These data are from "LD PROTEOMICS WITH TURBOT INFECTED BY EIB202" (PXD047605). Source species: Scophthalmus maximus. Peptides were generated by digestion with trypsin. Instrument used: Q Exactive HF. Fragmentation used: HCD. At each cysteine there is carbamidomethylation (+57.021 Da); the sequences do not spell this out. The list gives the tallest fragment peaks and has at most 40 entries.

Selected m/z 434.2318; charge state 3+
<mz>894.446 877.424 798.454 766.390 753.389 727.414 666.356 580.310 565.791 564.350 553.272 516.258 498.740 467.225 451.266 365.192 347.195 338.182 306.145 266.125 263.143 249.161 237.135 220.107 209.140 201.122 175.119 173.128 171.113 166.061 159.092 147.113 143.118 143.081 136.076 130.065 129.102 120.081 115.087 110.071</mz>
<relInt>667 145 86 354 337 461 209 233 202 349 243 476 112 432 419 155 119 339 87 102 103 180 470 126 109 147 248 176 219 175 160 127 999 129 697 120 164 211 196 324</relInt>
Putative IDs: {"AVVHQWLEYR": 0.99}
Modified residues: none
Calculated monoisotopic mass: 1299.6724 Da
Explained intensity: 60%
Backbone bonds with an ion: 8 of 9
Precursor neutral mass: 1299.674 Da
Order not shown by the fragments: A1-V2
Assigned peaks: 175.12 (y1), 338.18 (y2), 467.23 (y3), 580.31 (y4), 766.39 (y5), 894.45 (y6), 516.26 (y7^2+), 565.79 (y8^2+), 171.11 (b2), 877.42 (y6-NH3), 143.12 (a2), 209.14 (int VH-CO), 237.14 (int VH), 266.13 (int HQ), 365.19 (int VHQ), 110.07 (immonium H), 136.08 (immonium Y), 159.09 (immonium W)